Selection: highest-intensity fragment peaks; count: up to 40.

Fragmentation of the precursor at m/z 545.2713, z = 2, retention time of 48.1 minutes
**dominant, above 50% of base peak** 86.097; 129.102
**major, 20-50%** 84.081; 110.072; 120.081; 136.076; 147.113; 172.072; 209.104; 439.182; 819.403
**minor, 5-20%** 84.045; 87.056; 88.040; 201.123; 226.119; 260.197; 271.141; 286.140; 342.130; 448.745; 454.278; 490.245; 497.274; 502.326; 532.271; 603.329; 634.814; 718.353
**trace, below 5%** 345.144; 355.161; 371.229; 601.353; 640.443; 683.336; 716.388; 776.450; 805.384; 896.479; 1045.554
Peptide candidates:
  NGVTDLSMPR	99%
Modifications: none | Molecular formula: C44H76N14O16S | Backbone bonds with an ion: 5 of 9 | Precursor neutral mass: 1088.528 Da | Stretches of unproven order: N1-G2, S7-R10
What each peak is: {"imm(L/I)": 86.097, "a1": 87.056, "imm(D)": 88.040, "b2": 172.072, "b3": 271.141, "b4-NH3": 355.161, "y4": 490.245, "y5": 603.329, "y6": 718.353, "y7": 819.403}

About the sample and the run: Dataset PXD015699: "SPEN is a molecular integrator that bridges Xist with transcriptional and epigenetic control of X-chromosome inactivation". organism=Mus musculus. Experimental condition: material: nuclear extract; extract: GFP-trap immunoprecipitate. Proteolytic enzyme: trypsin. Measured on Q Exactive HF-X (HCD).